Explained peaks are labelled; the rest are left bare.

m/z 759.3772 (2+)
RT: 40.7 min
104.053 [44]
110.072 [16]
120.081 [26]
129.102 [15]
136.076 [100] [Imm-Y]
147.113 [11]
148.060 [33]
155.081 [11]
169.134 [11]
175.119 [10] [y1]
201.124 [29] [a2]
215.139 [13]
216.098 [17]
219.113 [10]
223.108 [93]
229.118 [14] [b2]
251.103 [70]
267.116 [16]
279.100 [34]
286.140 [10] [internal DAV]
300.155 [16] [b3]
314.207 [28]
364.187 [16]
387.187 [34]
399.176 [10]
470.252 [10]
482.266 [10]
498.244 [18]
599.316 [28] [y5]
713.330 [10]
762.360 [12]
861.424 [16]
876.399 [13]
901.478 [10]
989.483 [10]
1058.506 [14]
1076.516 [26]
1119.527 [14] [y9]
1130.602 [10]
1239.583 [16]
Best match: LDAVDEYIPTPER (likely)

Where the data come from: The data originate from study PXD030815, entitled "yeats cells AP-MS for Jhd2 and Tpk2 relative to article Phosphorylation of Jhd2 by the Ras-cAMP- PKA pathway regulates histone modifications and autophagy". Source organism: Saccharomyces cerevisiae. Recorded for this sample: material: affinity-purified protein complexes from cell lysate; medium: YPD rich medium; time: grown to OD600 1.0; extract: anti-FLAG or IgG bead affinity purification, on-bead trypsin digest. Protease used: trypsin. MS instrument: Q Exactive HF | fragmentation: HCD.